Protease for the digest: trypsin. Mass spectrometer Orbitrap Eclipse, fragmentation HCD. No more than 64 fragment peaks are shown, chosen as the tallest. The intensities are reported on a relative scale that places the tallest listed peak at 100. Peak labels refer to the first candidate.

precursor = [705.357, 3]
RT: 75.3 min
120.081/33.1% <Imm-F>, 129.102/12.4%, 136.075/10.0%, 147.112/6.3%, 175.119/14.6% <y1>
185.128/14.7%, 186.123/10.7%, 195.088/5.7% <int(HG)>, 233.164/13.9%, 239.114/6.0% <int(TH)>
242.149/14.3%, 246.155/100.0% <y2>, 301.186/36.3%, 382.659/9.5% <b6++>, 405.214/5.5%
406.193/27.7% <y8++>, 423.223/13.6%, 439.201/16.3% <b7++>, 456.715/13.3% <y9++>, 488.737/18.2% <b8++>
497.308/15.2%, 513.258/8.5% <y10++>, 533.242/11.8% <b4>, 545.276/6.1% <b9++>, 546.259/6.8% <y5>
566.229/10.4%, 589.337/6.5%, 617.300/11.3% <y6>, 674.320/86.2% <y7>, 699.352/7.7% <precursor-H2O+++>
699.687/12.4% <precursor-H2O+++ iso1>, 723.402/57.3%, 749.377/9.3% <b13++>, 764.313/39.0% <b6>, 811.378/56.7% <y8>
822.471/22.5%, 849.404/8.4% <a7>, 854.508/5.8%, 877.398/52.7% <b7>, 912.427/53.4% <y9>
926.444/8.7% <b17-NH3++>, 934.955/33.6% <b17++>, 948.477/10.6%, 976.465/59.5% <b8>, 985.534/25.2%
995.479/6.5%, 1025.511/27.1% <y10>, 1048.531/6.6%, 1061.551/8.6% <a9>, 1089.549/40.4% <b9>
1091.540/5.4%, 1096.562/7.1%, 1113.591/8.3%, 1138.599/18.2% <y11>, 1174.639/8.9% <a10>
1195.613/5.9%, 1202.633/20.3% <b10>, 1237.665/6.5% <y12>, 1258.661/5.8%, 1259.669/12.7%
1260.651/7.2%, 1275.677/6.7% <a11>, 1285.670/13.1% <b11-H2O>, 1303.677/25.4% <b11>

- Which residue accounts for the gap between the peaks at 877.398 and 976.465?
  The separation is 99.067, consistent with valine (V) at residue mass 99.068.

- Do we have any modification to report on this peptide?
  Yes, the peptide has carbamidomethylation on C5.

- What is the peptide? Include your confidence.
  NRFDC(cam)AIVLLTHGANADAR
Probability: 99%
Probably mixed in: LALQYVPEPVPGK, 2+, precursor 705.90. Ions: y1 147.112, b2 185.128, y3 301.186, y5 497.308, b5 589.337, y7 723.402, y8 822.471, y9 985.534, y10 1113.591